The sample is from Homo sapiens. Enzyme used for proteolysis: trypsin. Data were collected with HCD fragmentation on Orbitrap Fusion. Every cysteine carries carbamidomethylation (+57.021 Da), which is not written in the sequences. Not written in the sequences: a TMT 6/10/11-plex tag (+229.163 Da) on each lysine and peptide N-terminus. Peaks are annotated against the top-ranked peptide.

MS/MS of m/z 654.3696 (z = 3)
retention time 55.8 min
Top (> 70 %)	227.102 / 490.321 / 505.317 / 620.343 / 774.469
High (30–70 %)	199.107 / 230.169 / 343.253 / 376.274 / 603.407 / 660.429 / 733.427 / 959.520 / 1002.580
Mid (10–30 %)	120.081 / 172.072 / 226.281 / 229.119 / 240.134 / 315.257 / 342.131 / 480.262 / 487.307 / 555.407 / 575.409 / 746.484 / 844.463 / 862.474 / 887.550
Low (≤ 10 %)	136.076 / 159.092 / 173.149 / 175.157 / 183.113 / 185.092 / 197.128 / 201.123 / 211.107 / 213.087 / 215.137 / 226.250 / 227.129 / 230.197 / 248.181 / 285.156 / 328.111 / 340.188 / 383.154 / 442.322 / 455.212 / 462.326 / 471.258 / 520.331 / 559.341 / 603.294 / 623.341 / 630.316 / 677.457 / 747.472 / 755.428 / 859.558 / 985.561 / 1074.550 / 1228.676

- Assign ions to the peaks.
  376.274 y1+, 505.317 y2+, 620.343 y3+, 733.427 y4+, 862.474 y5+, 959.520 y6+, 480.262 y6++, 1074.550 y7+, 343.253 b1+, 490.321 b2+, 603.407 b3+, 660.429 b4+, 774.469 b5+, 887.550 b6+, 1002.580 b7+, 1228.676 b9+, 487.307 y2-H2O+, 844.463 y5-H2O+, 471.258 y6-H2O++, 985.561 b7-NH3+, 315.257 a1+, 462.326 a2+, 575.409 a3+, 859.558 a6+, 172.072 GN internal, 185.092 DP-CO internal, 199.107 PE-CO internal, 201.123 LD-CO internal, 213.087 DP internal, 227.102 PE internal, 229.119 LD internal, 285.156 IGN internal, 340.188 PEI internal, 342.131 DPE internal, 455.212 LDPE internal, 120.081 F immonium, 230.169 cleaved tag

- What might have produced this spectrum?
  IFIGNLDPEIDEK 0.99

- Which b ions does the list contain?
  b1, b2, b3, b4, b5, b6, b7 and b9.

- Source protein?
  Splicing factor 3B subunit 4 (SF3B4, Q15427), residues 102 to 114.